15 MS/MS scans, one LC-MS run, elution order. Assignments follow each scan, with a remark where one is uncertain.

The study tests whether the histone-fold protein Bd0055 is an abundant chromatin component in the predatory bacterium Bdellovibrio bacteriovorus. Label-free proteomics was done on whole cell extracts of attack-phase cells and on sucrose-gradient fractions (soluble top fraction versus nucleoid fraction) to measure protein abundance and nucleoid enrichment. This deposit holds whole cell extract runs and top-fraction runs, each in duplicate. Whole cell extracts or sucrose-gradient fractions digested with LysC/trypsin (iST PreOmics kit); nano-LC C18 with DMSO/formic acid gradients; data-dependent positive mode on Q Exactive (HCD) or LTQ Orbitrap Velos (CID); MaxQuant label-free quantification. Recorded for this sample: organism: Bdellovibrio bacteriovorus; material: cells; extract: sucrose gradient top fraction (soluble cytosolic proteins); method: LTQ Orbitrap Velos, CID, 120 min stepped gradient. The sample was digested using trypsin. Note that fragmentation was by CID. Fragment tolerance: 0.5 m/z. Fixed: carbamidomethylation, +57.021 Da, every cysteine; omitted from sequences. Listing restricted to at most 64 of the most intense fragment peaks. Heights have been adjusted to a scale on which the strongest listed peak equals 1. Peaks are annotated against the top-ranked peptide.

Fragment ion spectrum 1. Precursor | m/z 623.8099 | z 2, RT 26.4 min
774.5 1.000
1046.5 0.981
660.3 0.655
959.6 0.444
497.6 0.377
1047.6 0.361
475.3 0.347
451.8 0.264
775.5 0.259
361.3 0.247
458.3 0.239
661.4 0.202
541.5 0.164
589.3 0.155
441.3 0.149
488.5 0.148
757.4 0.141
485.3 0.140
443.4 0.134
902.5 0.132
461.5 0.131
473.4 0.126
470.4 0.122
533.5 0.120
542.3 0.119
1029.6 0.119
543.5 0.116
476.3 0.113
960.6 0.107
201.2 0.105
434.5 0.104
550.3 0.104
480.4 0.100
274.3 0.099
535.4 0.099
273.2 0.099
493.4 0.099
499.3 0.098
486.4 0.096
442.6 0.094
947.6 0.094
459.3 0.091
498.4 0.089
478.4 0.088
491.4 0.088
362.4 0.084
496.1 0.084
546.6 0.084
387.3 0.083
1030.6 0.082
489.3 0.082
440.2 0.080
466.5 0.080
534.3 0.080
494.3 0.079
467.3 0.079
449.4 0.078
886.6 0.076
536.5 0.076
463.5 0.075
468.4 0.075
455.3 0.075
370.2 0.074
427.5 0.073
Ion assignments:
* 274.3 = y(2) +VR
* 361.3 = y(3) +S
* 475.3 = y(4) +N
* 589.3 = y(5) +N
* 660.3 = y(6) +A
* 774.5 = y(7) +N
* 902.5 = y(8) +Q
* 451.8 = y(8)++
* 959.6 = y(9) +G
* 480.4 = y(9)++
* 1046.5 = y(10) +S
* 201.2 = b(2) +TV
* 473.4 = b(5) +SGQ
* 886.6 = b(9)
* 458.3 = y(4)-NH3
* 757.4 = y(7)-NH3
* 1029.6 = y(10)-NH3
* 455.3 = b(5)-H2O
* 362.4 = y(3) iso1
* 459.3 = y(4)-NH3 iso1
* 476.3 = y(4) iso1
* 661.4 = y(6) iso1
* 775.5 = y(7) iso1
* 960.6 = y(9) iso1
* 1030.6 = y(10)-NH3 iso1
* 1047.6 = y(10) iso1
Match: TVSGQNANNSVR
Estimated probability: 99%
PTMs: none
Error: -0.7 ppm
Intensity explained: 62%
Taxon: Bdellovibrio bacteriovorus

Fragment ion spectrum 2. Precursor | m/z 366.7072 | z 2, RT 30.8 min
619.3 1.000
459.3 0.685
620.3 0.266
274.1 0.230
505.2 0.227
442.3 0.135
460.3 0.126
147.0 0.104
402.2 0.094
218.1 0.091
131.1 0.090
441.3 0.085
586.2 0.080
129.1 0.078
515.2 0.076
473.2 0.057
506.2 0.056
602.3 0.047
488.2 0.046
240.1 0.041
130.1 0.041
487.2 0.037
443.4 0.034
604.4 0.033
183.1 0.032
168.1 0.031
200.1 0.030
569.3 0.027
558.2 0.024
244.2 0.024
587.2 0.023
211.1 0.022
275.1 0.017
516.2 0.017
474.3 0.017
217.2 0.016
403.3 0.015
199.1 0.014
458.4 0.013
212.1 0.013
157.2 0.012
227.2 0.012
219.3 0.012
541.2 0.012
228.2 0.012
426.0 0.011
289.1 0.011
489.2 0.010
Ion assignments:
* 147.0 = y(1) +K
* 586.2 = b(6)
* 129.1 = y(1)-H2O
* 569.3 = b(6)-NH3
* 558.2 = a(6)
* 402.2 = y(4) or b(4)
Match: QMAAAIK
Estimated probability: 55%
Runners-up: AM(ox)KPAAK, probability 5%; QAMAAIK, probability 5%

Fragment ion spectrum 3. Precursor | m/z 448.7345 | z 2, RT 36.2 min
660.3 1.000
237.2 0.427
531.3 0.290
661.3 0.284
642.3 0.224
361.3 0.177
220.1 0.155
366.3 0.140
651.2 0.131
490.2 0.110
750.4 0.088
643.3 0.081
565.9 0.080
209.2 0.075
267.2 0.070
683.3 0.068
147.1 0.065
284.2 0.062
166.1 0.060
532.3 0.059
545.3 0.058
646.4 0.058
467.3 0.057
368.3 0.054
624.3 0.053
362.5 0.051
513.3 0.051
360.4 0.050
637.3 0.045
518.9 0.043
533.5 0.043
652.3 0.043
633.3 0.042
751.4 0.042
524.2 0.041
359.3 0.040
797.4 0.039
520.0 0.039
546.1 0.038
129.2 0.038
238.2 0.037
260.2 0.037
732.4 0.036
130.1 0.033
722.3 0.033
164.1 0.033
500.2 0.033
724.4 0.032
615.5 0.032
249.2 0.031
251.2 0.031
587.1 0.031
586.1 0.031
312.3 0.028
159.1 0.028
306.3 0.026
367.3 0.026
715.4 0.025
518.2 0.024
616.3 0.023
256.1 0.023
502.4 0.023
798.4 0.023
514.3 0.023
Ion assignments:
* 147.1 = y(1) +K
* 531.3 = y(4) +TPW
* 660.3 = y(5) +E
* 797.4 = y(6) +H
* 237.2 = b(2) +VH
* 366.3 = b(3) +E
* 467.3 = b(4) +T
* 750.4 = b(6) +PW
* 129.2 = y(1)-H2O
* 513.3 = y(4)-H2O
* 642.3 = y(5)-H2O
* 220.1 = b(2)-NH3
* 732.4 = b(6)-H2O
* 209.2 = a(2)
* 159.1 = immonium W
* 367.3 = b(3) iso1
* 532.3 = y(4) iso1
* 661.3 = y(5) iso1
* 751.4 = b(6) iso1
* 798.4 = y(6) iso1
Match: VHETPWK
Estimated probability: 99%
PTMs: none
Error: -0.8 ppm
Intensity explained: 60%

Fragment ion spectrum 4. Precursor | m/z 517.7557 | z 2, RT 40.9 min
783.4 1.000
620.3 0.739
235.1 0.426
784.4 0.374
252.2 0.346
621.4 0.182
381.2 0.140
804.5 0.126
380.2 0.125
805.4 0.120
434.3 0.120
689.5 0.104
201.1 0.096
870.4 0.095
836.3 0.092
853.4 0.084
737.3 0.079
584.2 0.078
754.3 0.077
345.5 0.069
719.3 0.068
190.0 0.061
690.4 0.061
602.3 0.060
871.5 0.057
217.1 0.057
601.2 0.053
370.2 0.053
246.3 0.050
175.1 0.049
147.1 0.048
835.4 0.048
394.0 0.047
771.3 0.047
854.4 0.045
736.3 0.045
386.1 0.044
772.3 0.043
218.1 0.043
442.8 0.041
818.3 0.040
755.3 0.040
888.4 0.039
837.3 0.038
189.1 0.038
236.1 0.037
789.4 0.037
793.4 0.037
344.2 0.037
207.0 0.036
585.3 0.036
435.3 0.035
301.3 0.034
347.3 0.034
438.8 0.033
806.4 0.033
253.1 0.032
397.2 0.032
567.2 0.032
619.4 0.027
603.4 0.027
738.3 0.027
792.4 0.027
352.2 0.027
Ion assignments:
* 147.1 = y(1) +K
* 246.3 = y(2) +V
* 347.3 = y(3) +T
* 434.3 = y(4) +S
* 620.3 = y(5) +W
* 783.4 = y(6) +Y
* 252.2 = b(2) +NH
* 601.2 = b(4) +YW
* 789.4 = b(6) +ST
* 888.4 = b(7) +V
* 602.3 = y(5)-H2O
* 235.1 = b(2)-NH3
* 397.2 = b(3)-H2O
* 584.2 = b(4)-NH3
* 771.3 = b(6)-H2O
* 870.4 = b(7)-H2O
* 435.3 = y(4) iso1
* 585.3 = b(4)-NH3 iso1
* 621.4 = y(5) iso1
* 784.4 = y(6) iso1
Match: NHYWSTVK
Estimated probability: 99%
PTMs: none
Error: -1.2 ppm
Intensity explained: 61%

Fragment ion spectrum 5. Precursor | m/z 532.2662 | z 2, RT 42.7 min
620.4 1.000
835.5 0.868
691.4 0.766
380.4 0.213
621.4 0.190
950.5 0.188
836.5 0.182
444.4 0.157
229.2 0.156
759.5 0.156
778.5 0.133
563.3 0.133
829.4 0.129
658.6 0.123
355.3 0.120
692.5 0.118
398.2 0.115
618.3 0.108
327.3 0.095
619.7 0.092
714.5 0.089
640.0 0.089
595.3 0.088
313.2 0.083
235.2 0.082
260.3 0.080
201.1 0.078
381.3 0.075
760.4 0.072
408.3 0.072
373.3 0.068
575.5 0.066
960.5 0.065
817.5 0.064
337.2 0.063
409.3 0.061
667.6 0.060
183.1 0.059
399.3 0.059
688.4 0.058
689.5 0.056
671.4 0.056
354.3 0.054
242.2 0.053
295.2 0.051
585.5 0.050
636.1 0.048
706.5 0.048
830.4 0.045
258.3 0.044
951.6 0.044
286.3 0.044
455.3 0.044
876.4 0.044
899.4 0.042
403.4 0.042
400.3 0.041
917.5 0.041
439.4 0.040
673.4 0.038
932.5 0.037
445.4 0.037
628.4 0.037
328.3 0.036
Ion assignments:
* 563.3 = y(5)
* 620.4 = y(6) +G
* 691.4 = y(7) +A
* 778.5 = y(8) +S
* 835.5 = y(9) +G
* 950.5 = y(10) +D
* 229.2 = b(2) +LD
* 286.3 = b(3) +G
* 373.3 = b(4) +S
* 444.4 = b(5) +A
* 917.5 = b(10)
* 673.4 = y(7)-H2O
* 817.5 = y(9)-H2O
* 932.5 = y(10)-H2O
* 355.3 = b(4)-H2O
* 899.4 = b(10)-H2O
* 201.1 = a(2)
* 445.4 = b(5) iso1
* 621.4 = y(6) iso1
* 692.5 = y(7) iso1
* 836.5 = y(9) iso1
* 951.6 = y(10) iso1
Match: LDGSAGSSLEK
Estimated probability: 99%
PTMs: none
Error: -1.4 ppm
Intensity explained: 60%
Taxon: Bdellovibrio bacteriovorus

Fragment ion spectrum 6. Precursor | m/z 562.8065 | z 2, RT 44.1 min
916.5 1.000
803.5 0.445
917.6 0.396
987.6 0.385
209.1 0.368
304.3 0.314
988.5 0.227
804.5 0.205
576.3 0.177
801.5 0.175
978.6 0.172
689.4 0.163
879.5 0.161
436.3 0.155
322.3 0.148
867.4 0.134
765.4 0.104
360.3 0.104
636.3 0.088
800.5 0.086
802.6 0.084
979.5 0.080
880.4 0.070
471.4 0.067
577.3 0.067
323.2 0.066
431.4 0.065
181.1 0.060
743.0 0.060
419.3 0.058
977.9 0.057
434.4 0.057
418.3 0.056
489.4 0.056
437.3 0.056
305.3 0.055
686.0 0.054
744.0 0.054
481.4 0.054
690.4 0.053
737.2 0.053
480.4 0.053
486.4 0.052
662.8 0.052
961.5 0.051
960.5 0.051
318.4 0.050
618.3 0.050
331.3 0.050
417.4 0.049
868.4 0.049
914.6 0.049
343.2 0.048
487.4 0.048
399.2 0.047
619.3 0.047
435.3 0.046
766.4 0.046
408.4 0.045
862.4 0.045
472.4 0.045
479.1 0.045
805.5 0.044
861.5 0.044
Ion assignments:
* 360.3 = y(3) +NVK
* 489.4 = y(4) +E
* 576.3 = y(5) +S
* 689.4 = y(6) +I
* 803.5 = y(7) +N
* 916.5 = y(8) +L
* 987.6 = y(9) +A
* 209.1 = b(2) +HA
* 322.3 = b(3) +L
* 436.3 = b(4) +N
* 636.3 = b(6) +IS
* 765.4 = b(7) +E
* 879.5 = b(8) +N
* 978.6 = b(9) +V
* 343.2 = y(3)-NH3
* 304.3 = b(3)-H2O
* 418.3 = b(4)-H2O
* 419.3 = b(4)-NH3
* 618.3 = b(6)-H2O
* 861.5 = b(8)-H2O
* 862.4 = b(8)-NH3
* 960.5 = b(9)-H2O
* 961.5 = b(9)-NH3
* 181.1 = a(2)
* 437.3 = b(4) iso1
* 577.3 = y(5) iso1
* 690.4 = y(6) iso1
* 766.4 = b(7) iso1
* 804.5 = y(7) iso1
* 880.4 = b(8) iso1
* 917.6 = y(8) iso1
* 979.5 = b(9) iso1
* 988.5 = y(9) iso1
Match: HALNISENVK
Estimated probability: 99%
PTMs: none
Error: -0.1 ppm
Intensity explained: 74%
Taxon: Bdellovibrio bacteriovorus

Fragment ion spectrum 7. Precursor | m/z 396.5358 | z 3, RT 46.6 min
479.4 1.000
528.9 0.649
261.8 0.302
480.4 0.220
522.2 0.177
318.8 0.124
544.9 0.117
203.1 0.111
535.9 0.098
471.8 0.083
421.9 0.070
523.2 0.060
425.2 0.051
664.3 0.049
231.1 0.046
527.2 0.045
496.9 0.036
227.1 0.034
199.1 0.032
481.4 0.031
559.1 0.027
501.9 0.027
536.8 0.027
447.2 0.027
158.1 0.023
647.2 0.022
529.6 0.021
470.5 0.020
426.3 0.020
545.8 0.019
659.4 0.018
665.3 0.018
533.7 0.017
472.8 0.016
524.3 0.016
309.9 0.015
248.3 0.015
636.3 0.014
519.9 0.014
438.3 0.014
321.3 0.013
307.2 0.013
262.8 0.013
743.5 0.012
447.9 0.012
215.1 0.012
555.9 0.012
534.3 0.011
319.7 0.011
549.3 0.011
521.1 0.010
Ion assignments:
* 559.1 = y(4)
* 479.4 = y(8)++
* 528.9 = y(9)++ +V
* 231.1 = b(2) +MV
* 203.1 = a(2)
Match: MVDVALHM(ox)QK
Estimated probability: 85%
PTMs: oxidation on M8
Error: +1.4 ppm
Intensity explained: 48%
Taxon: Bdellovibrio bacteriovorus

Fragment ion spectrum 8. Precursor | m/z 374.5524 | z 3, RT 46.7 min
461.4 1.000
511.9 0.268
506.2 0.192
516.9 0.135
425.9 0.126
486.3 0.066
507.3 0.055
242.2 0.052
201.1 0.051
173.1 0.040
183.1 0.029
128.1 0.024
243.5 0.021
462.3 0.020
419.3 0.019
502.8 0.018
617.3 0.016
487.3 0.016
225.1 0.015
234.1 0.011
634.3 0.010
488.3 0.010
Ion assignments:
* 486.3 = y(4)
* 243.5 = y(4)++
* 425.9 = y(8)++
* 461.4 = y(9)++ +A
* 511.9 = y(10)++ +T
* 201.1 = b(2) +VT
* 183.1 = b(2)-H2O
* 173.1 = a(2)
* 487.3 = y(4) iso1
Match: VTALGGHPTLR
Estimated probability: 90%
PTMs: none
Error: +0.1 ppm
Intensity explained: 74%
Taxon: Bdellovibrio bacteriovorus

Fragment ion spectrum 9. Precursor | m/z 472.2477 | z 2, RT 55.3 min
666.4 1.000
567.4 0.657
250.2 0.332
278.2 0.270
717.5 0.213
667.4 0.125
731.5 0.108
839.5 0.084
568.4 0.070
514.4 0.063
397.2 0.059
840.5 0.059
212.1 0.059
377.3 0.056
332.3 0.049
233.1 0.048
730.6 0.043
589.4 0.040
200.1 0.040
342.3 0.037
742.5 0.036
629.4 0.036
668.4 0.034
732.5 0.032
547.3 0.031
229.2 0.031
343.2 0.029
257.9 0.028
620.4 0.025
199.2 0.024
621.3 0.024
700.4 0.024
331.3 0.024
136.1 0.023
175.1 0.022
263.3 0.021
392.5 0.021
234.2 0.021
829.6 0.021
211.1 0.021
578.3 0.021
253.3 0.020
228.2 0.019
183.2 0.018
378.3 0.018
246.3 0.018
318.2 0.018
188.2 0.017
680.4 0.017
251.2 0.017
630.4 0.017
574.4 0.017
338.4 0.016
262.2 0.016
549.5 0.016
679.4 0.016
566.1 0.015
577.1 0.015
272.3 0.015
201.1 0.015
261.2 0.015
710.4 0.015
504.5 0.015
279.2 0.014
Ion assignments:
* 234.2 = y(2) +SK
* 397.2 = y(3) +Y
* 567.4 = y(5) +VA
* 666.4 = y(6) +V
* 829.6 = y(7) +Y
* 278.2 = b(2) +NY
* 377.3 = b(3) +V
* 547.3 = b(5) +VA
* 250.2 = a(2)
* 136.1 = immonium Y
* 378.3 = b(3) iso1
* 568.4 = y(5) iso1
* 667.4 = y(6) iso1
Match: NYVVAYSK
Estimated probability: 99%
PTMs: none
Error: -0.2 ppm
Intensity explained: 62%
Taxon: Bdellovibrio bacteriovorus

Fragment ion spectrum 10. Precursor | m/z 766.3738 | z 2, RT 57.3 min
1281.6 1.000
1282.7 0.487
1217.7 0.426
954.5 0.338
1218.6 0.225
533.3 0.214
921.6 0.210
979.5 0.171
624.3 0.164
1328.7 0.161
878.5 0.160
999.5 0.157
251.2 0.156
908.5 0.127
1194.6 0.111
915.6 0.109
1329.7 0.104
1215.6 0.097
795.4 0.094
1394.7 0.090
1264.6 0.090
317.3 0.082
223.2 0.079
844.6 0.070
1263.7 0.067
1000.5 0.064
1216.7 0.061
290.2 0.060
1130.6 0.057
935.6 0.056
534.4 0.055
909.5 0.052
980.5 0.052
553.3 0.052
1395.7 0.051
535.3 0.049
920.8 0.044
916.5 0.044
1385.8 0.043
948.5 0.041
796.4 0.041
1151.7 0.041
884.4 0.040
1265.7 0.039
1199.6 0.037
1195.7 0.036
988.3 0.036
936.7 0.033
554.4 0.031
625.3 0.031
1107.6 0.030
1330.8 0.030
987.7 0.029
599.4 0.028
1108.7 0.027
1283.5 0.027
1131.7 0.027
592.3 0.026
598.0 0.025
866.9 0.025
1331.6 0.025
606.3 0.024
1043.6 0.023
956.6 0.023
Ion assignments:
* 317.3 = y(3) +IGK
* 533.3 = y(5) +SE
* 795.4 = y(7) +M(ox)D
* 908.5 = y(8) +L
* 979.5 = y(9) +A
* 1107.6 = y(10) +Q
* 1194.6 = y(11) +S
* 598.0 = y(11)++
* 1281.6 = y(12) +S
* 1394.7 = y(13) +I
* 251.2 = b(2) +HI
* 553.3 = b(5) +SSQ
* 624.3 = b(6) +A
* 884.4 = b(8) +LM(ox)
* 999.5 = b(9) +D
* 1215.6 = b(11) +SE
* 1328.7 = b(12) +I
* 1385.8 = b(13) +G
* 1263.7 = y(12)-H2O
* 1264.6 = y(12)-NH3
* 606.3 = b(6)-H2O
* 223.2 = a(2)
* 534.4 = y(5) iso1
* 625.3 = b(6) iso1
* 796.4 = y(7) iso1
* 909.5 = y(8) iso1
* 980.5 = y(9) iso1
* 1000.5 = b(9) iso1
* 1195.7 = y(11) iso1
* 1216.7 = b(11) iso1
* 1265.7 = y(12)-NH3 iso1
* 1282.7 = y(12) iso1
* 1329.7 = b(12) iso1
* 1395.7 = y(13) iso1
Match: HISSQALM(ox)DSEIGK
Estimated probability: 99%
PTMs: oxidation on M8
Error: -1.1 ppm
Intensity explained: 64%
Taxon: Bdellovibrio bacteriovorus

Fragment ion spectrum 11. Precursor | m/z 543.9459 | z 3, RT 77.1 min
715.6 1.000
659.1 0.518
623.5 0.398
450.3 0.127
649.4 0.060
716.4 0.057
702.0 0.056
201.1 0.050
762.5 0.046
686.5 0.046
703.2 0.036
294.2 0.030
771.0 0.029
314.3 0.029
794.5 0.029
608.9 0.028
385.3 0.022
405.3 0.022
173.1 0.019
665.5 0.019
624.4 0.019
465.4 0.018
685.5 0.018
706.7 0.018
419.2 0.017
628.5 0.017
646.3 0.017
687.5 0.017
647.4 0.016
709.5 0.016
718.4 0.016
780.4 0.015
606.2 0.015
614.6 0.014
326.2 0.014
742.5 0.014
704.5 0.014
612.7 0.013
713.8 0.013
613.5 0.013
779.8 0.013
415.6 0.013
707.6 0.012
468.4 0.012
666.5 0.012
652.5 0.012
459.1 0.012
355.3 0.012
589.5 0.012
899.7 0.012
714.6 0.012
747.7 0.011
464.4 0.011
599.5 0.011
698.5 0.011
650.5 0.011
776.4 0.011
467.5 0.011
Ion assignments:
* 405.3 = y(4)
* 623.5 = y(11)++
* 659.1 = y(12)++ +A
* 715.6 = y(13)++ +L
* 201.1 = b(2) +AE
* 314.3 = b(3) +L
* 385.3 = b(4) +A
* 771.0 = y(14)-H2O++
Match: AELAYLNHAELSGNK
Estimated probability: 99%
PTMs: none
Error: +0.0 ppm
Intensity explained: 66%
Taxon: Bdellovibrio bacteriovorus

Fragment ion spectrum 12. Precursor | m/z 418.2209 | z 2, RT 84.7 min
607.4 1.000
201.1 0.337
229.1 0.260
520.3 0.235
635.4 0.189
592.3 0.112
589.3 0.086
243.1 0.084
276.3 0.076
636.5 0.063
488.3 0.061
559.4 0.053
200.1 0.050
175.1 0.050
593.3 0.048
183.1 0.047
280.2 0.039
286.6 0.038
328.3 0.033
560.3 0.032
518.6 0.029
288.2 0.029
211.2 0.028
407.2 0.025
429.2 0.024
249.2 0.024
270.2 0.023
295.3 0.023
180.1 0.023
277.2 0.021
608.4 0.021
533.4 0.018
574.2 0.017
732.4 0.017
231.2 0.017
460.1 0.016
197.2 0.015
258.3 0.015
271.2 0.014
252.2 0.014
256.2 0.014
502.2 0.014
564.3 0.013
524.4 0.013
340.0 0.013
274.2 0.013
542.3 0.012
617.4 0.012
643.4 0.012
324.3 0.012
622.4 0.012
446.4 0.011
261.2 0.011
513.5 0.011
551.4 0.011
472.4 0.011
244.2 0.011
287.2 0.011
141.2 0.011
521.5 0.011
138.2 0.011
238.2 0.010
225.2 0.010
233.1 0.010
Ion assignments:
* 175.1 = y(1) +R
* 276.3 = y(2) +T
* 407.2 = y(3) +M
* 520.3 = y(4) +L
* 607.4 = y(5) +S
* 229.1 = b(2) +DL
* 429.2 = b(4) +SL
* 560.3 = b(5) +M
* 589.3 = y(5)-H2O
* 211.2 = b(2)-H2O
* 201.1 = a(2)
* 288.2 = a(3)
* 608.4 = y(5) iso1
Match: DLSLMTR
Estimated probability: 95%
PTMs: none
Error: +0.4 ppm
Intensity explained: 61%
Taxon: Bdellovibrio bacteriovorus

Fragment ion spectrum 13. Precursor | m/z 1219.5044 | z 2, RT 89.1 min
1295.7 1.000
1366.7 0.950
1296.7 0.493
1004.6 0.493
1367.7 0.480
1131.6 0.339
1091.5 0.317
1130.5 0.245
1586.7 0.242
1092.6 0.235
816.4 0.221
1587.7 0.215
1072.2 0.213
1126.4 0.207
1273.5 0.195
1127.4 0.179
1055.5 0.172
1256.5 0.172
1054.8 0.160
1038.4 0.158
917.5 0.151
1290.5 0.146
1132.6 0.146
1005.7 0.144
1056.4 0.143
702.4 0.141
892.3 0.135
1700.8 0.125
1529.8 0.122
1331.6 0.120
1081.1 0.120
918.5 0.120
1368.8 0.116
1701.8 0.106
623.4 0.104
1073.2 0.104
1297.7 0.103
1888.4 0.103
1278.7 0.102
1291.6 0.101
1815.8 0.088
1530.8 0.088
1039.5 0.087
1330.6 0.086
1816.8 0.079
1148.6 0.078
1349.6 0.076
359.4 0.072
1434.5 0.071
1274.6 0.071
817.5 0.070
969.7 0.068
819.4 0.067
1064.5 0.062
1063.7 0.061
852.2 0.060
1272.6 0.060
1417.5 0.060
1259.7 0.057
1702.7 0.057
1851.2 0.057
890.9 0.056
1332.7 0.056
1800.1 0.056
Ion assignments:
* 359.4 = y(3) +LAR
* 702.4 = y(6) +NND
* 816.4 = y(7) +N
* 917.5 = y(8) +T
* 1004.6 = y(9) +S
* 1091.5 = y(10) +S
* 1148.6 = y(11) +G
* 1295.7 = y(12) +F
* 1366.7 = y(13) +A
* 1529.8 = y(14) +Y
* 1586.7 = y(15) +G
* 1700.8 = y(16) +N
* 1815.8 = y(17) +D
* 1081.1 = y(20)++ +CNA
* 623.4 = b(5)
* 852.2 = b(7) +DN
* 1290.5 = b(11)
* 1434.5 = b(13) +GS
* 1130.5 = y(11)-H2O
* 1131.6 = y(11)-NH3
* 1278.7 = y(12)-NH3
* 1349.6 = y(13)-NH3
* 892.3 = b(8)-NH3
* 1055.5 = b(9)-NH3
* 1126.4 = b(10)-NH3
* 1272.6 = b(11)-H2O
* 1273.5 = b(11)-NH3
* 1417.5 = b(13)-NH3
* 1072.2 = y(20)-H2O++ or b(9)
* 817.5 = y(7) iso1
* 1005.7 = y(9) iso1
* 1056.4 = b(9)-NH3 iso1
* 1092.6 = y(10) iso1
* 1127.4 = b(10)-NH3 iso1
* 1132.6 = y(11)-NH3 iso1
* 1274.6 = b(11)-NH3 iso1
* 1291.6 = b(11) iso1
* 1296.7 = y(12) iso1
* 1367.7 = y(13) iso1
* 1530.8 = y(14) iso1
* 1587.7 = y(15) iso1
* 1701.8 = y(16) iso1
* 1816.8 = y(17) iso1
Match: NYCNADNGYAFGSSTNNNDLAR
Estimated probability: 99%
PTMs: only the fixed ones
Error: -1.9 ppm
Intensity explained: 82%
Taxon: Bdellovibrio bacteriovorus

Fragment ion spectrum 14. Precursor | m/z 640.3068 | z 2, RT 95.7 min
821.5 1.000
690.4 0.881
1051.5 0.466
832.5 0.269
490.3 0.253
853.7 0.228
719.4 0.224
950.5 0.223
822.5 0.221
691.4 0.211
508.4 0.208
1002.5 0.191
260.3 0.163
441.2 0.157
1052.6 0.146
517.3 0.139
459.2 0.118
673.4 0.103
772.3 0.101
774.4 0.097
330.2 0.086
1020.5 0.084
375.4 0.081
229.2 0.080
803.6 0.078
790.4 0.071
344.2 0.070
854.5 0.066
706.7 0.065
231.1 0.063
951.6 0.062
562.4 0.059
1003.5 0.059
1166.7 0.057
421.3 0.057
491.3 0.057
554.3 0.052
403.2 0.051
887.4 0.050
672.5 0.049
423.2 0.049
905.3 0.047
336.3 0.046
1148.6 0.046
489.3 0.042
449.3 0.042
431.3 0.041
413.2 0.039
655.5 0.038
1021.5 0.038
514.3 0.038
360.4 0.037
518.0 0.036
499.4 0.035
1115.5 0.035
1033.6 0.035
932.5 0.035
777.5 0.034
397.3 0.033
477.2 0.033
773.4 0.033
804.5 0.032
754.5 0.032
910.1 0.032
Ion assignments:
* 260.3 = y(2) +LK
* 375.4 = y(3) +D
* 490.3 = y(4) +D
* 690.4 = y(6) +TV
* 821.5 = y(7) +M
* 950.5 = y(8) +E
* 1051.5 = y(9) +T
* 1166.7 = y(10) +D
* 229.2 = b(2) +LD
* 330.2 = b(3) +T
* 459.2 = b(4) +E
* 790.4 = b(7) +MTV
* 905.3 = b(8) +D
* 1020.5 = b(9) +D
* 932.5 = y(8)-H2O
* 1033.6 = y(9)-H2O
* 517.3 = y(9)-H2O++
* 1148.6 = y(10)-H2O
* 441.2 = b(4)-H2O
* 772.3 = b(7)-H2O
* 887.4 = b(8)-H2O
* 1002.5 = b(9)-H2O
* 1115.5 = b(10)-H2O
* 431.3 = a(4)
* 673.4 = y(6)-NH3 or b(6)-H2O
* 491.3 = y(4) iso1
* 773.4 = b(7)-H2O iso1
* 822.5 = y(7) iso1
* 951.6 = y(8) iso1
* 1003.5 = b(9)-H2O iso1
* 1021.5 = b(9) iso1
* 1052.6 = y(9) iso1
Match: LDTEMTVDDLK
Estimated probability: 99%
PTMs: none
Error: -1.8 ppm
Intensity explained: 68%
Taxon: Bdellovibrio bacteriovorus

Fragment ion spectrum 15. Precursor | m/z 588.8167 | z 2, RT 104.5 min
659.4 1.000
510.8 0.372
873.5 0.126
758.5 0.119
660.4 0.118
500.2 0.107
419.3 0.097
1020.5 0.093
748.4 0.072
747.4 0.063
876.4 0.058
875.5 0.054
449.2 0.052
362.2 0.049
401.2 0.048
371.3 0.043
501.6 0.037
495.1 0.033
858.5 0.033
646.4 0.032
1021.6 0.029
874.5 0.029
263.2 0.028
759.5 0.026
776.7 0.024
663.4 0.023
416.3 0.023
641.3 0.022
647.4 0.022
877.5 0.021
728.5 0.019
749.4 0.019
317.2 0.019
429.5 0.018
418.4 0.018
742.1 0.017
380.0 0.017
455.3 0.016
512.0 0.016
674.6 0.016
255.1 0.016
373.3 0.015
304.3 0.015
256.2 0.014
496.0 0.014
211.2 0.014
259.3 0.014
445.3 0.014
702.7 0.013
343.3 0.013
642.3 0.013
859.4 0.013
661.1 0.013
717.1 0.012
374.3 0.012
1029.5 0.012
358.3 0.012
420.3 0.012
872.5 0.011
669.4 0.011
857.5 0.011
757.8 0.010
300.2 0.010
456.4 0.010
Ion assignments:
* 449.2 = y(5)
* 659.4 = y(7) +PI
* 758.5 = y(8) +V
* 873.5 = y(9) +D
* 1020.5 = y(10) +F
* 510.8 = y(10)++
* 419.3 = b(4)
* 641.3 = y(7)-H2O
* 401.2 = b(4)-H2O
* 500.2 = b(5)-H2O
* 420.3 = b(4) iso1
* 660.4 = y(7) iso1
* 759.5 = y(8) iso1
* 874.5 = y(9) iso1
* 1021.6 = y(10) iso1
Match: GVFDVPIGSGTK
Estimated probability: 99%
PTMs: none
Error: +0.2 ppm
Intensity explained: 68%